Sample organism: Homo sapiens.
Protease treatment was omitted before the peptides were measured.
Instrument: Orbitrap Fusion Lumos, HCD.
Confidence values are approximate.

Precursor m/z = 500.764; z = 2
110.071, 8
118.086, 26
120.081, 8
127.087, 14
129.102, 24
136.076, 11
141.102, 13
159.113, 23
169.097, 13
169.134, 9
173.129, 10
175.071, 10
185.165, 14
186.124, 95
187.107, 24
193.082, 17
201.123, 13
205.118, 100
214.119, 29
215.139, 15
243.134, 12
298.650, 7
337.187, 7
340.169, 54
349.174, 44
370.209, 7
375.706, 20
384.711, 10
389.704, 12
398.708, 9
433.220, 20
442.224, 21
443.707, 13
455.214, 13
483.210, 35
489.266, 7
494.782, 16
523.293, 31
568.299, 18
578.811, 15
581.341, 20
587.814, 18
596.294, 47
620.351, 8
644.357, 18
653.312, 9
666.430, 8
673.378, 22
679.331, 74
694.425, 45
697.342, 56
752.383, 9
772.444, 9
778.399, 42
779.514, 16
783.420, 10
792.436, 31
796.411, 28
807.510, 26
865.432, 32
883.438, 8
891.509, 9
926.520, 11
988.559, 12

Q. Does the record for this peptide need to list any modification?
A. Yes, list cyclisation to pyroglutamate on the N-terminus.

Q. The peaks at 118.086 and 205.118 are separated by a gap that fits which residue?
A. The gap is 87.032, which matches serine (S), residue mass 87.032.

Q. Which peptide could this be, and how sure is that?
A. [Gln->pyro-Glu]-QPHHITVSV, probability 0.99

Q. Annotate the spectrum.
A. H immonium = 110.071, y1 = 118.086, int TV-CO = 173.129, y2-H2O = 187.107, int TV = 201.123, y2 = 205.118, int IT = 215.139, b5^2+ = 298.650, b6-H2O^2+ = 340.169, b6^2+ = 349.174, b7-H2O^2+ = 389.704, b7^2+ = 398.708, b8-H2O^2+ = 433.220, b8^2+ = 442.224, a4 = 455.214, b4 = 483.210, a5 = 568.299, b5 = 596.294, b6-H2O = 679.331, b6 = 697.342, b7-H2O = 778.399, y7 = 792.436, b7 = 796.411, b8-H2O = 865.432, b8 = 883.438